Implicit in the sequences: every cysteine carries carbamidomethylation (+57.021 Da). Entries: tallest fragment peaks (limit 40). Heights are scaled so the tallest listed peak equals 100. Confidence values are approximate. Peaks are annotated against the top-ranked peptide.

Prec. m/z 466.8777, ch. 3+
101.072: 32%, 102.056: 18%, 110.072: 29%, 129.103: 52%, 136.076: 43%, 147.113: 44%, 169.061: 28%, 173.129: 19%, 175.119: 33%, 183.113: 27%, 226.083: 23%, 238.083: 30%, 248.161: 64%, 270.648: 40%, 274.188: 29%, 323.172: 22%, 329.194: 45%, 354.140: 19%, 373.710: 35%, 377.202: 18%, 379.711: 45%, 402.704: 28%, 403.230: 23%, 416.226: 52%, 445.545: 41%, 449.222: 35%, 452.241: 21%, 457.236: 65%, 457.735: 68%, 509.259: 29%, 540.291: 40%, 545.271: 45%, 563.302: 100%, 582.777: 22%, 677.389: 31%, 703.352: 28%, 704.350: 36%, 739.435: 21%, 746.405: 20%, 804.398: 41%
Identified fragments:
y1 175.119
y2 274.188
y3 403.230
y4 540.291
y4²⁺ 270.648
y5 703.352
y6 804.398
y6²⁺ 402.704
y7²⁺ 452.241
y8²⁺ 509.259
y9²⁺ 582.777
parent-CH4SO³⁺ 445.545
imm. E 102.056
imm. H 110.072
imm. Y 136.076
Top hit: M(+15.99)SM(+15.99)NVTYHEVR
Assignment confidence: confident
Runners-up: none in contention
Modifications: oxidation on M1 and oxidation on M3
Explained intensity: 32%
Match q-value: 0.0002
From protein: Translation initiation factor eIF2B subunit epsilon (GCD6, P32501)
Order not fixed by the main ion series: M1-S2

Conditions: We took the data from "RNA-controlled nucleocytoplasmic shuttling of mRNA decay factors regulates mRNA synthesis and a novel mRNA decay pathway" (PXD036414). The sample analysed here came from Saccharomyces cerevisiae. Sample details: treatment: anti-FLAG pull-down (bait Xrn1-FLAG); extract: SDS-PAGE in-gel tryptic digest. Proteolysis was carried out with trypsin. Note that the data were acquired on Q Exactive with HCD fragmentation.